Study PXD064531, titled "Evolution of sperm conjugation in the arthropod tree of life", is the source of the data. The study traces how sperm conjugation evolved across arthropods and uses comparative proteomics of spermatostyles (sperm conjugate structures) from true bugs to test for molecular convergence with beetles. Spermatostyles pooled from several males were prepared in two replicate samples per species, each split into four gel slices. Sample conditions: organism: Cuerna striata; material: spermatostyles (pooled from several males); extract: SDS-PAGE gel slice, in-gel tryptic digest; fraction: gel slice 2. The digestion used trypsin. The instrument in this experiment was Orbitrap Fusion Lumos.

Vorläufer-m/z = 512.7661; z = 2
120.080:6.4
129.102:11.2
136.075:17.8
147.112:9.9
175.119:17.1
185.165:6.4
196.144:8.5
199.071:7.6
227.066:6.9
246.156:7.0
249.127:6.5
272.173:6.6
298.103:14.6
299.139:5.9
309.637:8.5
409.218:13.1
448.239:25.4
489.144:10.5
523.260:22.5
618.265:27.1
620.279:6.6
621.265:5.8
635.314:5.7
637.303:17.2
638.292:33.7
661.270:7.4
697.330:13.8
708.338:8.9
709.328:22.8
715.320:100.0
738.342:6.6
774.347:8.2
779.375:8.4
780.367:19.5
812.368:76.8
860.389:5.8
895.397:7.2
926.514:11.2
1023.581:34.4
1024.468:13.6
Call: LVPPPEC[Carbamidomethyl]GR
Probability: 95%
Could also be: none in contention
Elemental formula: C44H73N13O13S; Error: +0.5 ppm; Share of listed intensity explained: 36%; Cleavages seen: 4 of 8; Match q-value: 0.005; Neutral mass: 1023.518 Da; Residues the ladder does not order: L1-V2, P5-G8
Peaks accounted for: {"175.119": "y(1)", "618.265": "y(5)", "309.637": "y(5)++", "715.320": "y(6)", "812.368": "y(7)", "185.165": "a(2)"}